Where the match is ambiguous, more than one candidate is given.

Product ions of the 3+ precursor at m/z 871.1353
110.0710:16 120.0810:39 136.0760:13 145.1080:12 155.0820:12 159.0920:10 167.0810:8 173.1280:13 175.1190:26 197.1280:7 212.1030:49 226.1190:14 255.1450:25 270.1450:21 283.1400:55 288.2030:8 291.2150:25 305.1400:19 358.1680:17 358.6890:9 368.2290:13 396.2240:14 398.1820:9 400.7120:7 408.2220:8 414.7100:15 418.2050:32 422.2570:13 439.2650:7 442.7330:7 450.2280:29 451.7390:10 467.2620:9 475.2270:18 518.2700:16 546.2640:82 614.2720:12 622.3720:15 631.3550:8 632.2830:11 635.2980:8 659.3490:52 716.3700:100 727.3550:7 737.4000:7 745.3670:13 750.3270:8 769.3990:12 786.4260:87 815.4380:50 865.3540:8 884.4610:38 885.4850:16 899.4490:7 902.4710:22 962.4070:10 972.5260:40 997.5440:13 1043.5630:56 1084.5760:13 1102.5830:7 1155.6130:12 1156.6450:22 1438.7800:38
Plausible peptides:
#1 (itraq4)-SADGALGVSISAPGGAIASVPNWTLR, probability 99%
Modified residues: an iTRAQ 4-plex tag on the N-terminus | Chemical formula: C112[13C]3H187N32[15N]O36 | Explained intensity: 68% | Bonds covered: 15 of 25 | Species: Mus musculus | Measured neutral mass: 2610.384 Da | Cleavage: one end was not made by the enzyme | Residues the ladder does not order: S1-D3, I10-S11, P13-A16, S19-V20, P21-T24
Labelled peaks:
m/z 175.1190: y_1
m/z 288.2030: y_2
m/z 786.4260: y_6
m/z 972.5260: y_8
m/z 1043.5630: y_9
m/z 1156.6450: y_10
m/z 1438.7800: y_14
m/z 418.2050: b_3
m/z 475.2270: b_4
m/z 546.2640: b_5
m/z 659.3490: b_6
m/z 716.3700: b_7
m/z 815.4380: b_8
m/z 902.4710: b_9
m/z 1102.5830: b_11
m/z 769.3990: y_6-NH3
m/z 884.4610: b_9-H2O
m/z 997.5440: b_10-H2O
m/z 1084.5760: b_11-H2O
m/z 1155.6130: b_12-H2O
m/z 518.2700: a_5
m/z 631.3550: a_6
m/z 155.0820: int PG
m/z 197.1280: int VP
m/z 212.1030: int PN
m/z 226.1190: int APG
m/z 283.1400: int APGG
m/z 396.2240: int PGGAI
m/z 398.1820: int PNW
m/z 467.2620: int PGGAIA
m/z 159.0920: Imm-W
m/z 145.1080: cleaved tag

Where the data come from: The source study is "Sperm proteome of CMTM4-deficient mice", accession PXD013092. The sample was taken from Mus musculus. The sample: material: sperm; itraq mix: Cmtm4 knockout and wild type. The digestion used trypsin. MS used: Q Exactive.